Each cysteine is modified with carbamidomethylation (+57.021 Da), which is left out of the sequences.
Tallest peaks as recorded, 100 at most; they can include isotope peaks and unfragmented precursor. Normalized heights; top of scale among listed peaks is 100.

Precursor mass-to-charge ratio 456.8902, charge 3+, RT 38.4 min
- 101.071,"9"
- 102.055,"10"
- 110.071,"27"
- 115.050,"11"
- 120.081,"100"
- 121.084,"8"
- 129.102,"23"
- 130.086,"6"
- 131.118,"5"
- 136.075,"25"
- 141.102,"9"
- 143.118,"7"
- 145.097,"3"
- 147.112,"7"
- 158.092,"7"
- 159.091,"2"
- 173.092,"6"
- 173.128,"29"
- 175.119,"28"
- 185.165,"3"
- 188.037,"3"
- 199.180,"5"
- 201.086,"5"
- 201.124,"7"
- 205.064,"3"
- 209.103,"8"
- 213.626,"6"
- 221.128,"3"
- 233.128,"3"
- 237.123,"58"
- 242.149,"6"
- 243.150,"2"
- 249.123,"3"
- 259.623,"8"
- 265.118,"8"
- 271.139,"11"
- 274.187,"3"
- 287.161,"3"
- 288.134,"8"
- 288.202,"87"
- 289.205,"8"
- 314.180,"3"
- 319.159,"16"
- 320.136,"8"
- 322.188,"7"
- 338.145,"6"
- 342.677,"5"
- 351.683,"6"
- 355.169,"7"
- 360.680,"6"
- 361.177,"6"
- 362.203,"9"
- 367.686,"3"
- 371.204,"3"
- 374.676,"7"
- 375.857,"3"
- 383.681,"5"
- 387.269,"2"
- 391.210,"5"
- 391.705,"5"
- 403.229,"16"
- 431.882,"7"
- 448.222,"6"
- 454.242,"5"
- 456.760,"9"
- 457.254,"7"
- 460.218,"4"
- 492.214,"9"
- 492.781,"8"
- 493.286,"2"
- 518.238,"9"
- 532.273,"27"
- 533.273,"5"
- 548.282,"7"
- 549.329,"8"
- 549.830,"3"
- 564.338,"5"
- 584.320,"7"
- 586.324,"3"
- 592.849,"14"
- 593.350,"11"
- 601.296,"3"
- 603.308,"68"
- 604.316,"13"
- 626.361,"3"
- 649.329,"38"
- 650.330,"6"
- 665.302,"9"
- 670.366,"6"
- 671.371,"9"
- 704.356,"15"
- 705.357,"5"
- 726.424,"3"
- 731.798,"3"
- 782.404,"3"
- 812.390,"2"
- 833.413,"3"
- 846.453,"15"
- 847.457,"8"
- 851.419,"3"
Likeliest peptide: AK(+114.04)GM(+15.99)FTAEDLR - 99%
PTMs: a diglycine remnant of ubiquitin on K2 and oxidation on M4
Mass error: -1.2 ppm
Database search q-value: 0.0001
Taxon: Mus musculus
Precursor neutral mass: 1367.649 Da
Assignments:
ion	m/z
immonium E	102.055
immonium F	120.081
immonium F M+1	121.084
y1-NH3	158.092
y1	175.119
b4++	259.623
y2	288.202
y2 M+1	289.205
b2	314.180
b3	371.204
b6-H2O++	374.676
b6++	383.681
y3	403.229
b4-CH4SO	454.242
b4	518.238
y4	532.273
y4 M+1	533.273
y5	603.308
y5 M+1	604.316
b5	665.302
y6	704.356
y6 M+1	705.357
y7-H2O	833.413
y7	851.419

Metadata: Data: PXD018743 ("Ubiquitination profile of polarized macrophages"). Sample organism: Mus musculus. The sample was digested using trypsin. Instrument used: Q Exactive. Fragmentation used: HCD.